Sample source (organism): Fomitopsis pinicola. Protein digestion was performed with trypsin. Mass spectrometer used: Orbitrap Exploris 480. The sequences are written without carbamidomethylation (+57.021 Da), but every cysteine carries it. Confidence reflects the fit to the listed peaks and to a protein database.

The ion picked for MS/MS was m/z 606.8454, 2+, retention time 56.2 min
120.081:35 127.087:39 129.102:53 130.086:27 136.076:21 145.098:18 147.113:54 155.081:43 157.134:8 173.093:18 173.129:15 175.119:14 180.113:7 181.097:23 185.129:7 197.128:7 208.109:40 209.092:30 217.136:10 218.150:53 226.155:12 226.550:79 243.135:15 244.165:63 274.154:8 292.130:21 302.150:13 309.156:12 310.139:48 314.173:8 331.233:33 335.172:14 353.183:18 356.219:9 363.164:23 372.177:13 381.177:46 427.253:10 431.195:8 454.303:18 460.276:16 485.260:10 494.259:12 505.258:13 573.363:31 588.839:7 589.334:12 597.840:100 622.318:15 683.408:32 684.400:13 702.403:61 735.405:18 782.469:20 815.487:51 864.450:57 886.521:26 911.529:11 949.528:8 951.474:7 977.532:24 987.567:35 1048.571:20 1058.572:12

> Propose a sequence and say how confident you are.
1. QPTALELELAK (firm)

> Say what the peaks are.
y1-H2O (129.10) | y1-NH3 (130.09) | int(TA-CO) (145.10) | y1 (147.11) | int(TA-H2O) (155.08) | int(AL-CO) (157.13) | int(TA) (173.09) | int(AL) (185.13) | b2-H2O (208.11) | b2-NH3 (209.09) | y2 (218.15) | int(LE) (243.14) | b3-H2O (309.16) | b3-NH3 (310.14) | int(ALE) (314.17) | y3 (331.23) | int(LEL) (356.22) | int(ELE) (372.18) | b4-NH3 (381.18) | int(ALEL) (427.25) | y4 (460.28) | int(LELE) (485.26) | b5-NH3 (494.26) | y5 (573.36) | precursor-H2O(2+) (597.84) | b6-H2O (622.32) | y6 (702.40) | b7-H2O (735.41) | y7 (815.49) | b8-H2O (864.45) | y8 (886.52) | b9-H2O (977.53) | y9 (987.57) | b10-H2O (1048.57)